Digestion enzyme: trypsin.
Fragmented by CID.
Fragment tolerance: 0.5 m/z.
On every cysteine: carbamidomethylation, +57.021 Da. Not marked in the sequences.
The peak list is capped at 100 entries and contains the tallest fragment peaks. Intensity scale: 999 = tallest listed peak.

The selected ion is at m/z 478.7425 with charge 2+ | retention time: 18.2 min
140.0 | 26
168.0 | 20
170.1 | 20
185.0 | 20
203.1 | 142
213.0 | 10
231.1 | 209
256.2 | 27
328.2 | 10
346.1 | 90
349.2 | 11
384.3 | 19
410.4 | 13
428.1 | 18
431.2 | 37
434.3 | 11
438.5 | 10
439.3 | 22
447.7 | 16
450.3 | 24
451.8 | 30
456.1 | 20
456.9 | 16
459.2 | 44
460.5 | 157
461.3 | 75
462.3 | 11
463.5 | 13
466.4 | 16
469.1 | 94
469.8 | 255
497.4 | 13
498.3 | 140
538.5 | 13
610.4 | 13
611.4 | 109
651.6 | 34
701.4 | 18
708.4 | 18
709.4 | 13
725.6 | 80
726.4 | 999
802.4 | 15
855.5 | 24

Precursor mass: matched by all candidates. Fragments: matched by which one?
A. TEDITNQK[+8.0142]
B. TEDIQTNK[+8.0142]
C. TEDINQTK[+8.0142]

TEDINQTK[+8.0142], option C. b and y ions with a match: 9 for A, 9 for B and 12 for C.

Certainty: almost certain
Peak identities: 203.1 [a2]; 231.1 [b2]; 256.2 [y2]; 346.1 [b3]; 384.3 [y3]; 431.2 [a4]; 459.2 [b4]; 469.8 [prec-H2O(2+)]; 498.3 [y4]; 611.4 [y5]; 701.4 [b6]; 726.4 [y6]; 855.5 [y7]